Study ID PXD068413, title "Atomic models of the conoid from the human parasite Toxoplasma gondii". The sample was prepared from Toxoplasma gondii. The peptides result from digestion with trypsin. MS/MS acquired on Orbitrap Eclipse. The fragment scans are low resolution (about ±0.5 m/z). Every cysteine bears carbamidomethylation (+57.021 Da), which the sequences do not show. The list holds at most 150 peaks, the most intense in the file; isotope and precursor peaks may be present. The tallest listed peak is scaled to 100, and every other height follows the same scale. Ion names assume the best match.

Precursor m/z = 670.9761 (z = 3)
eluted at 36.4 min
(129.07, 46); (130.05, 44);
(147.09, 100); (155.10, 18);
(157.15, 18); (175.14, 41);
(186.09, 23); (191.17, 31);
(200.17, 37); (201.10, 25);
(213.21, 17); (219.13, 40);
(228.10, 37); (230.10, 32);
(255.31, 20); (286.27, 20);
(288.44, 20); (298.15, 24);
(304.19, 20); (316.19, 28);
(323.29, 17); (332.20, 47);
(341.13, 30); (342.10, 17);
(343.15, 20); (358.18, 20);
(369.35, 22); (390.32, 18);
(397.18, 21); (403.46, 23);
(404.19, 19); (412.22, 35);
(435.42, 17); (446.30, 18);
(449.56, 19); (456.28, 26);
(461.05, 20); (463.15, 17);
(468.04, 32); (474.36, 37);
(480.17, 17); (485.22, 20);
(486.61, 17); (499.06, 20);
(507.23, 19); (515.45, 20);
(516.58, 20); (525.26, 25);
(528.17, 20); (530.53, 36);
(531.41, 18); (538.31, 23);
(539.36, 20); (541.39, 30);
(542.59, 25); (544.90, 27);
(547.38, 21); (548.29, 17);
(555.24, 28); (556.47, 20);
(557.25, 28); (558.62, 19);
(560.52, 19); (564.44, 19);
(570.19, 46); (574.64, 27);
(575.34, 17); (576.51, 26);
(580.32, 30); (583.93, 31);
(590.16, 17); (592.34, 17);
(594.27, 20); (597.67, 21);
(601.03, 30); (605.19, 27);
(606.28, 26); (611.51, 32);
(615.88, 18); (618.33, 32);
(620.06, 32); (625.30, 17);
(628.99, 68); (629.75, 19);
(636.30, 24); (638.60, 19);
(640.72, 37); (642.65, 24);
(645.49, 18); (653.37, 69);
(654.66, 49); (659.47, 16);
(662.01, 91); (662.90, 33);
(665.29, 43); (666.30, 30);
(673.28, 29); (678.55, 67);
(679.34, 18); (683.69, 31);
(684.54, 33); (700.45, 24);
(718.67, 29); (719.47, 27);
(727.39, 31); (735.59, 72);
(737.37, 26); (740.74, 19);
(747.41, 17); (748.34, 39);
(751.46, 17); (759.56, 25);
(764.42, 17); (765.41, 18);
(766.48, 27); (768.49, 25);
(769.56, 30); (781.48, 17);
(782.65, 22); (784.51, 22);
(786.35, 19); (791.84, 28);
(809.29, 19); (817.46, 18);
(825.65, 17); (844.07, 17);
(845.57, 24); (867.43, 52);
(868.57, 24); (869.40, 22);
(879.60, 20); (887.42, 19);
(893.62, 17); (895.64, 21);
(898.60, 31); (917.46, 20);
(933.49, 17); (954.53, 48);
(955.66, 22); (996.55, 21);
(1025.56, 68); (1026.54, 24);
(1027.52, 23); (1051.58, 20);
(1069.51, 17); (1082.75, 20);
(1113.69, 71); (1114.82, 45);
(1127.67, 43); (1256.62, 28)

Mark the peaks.
129.07: b2
175.14: y1
200.17: b3
403.46: y3
474.36: y4
564.44: y10++
575.34: y5
628.99: y11++
665.29: p-H2O+++
678.55: y12++
735.59: y13++
769.56: y7 or b15++
898.60: y8
1113.69: b11
1114.82: b11 isotope
1127.67: y10
1256.62: y11

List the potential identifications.
GAADNINVEDNEGHTALDR
Confidence: 99%
Alternative assignments: none found

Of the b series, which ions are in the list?
b2, b3 and b11.

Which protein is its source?
Ankyrin repeat-containing protein (TGME49_261710, A0A125YR38), residues 99 to 117.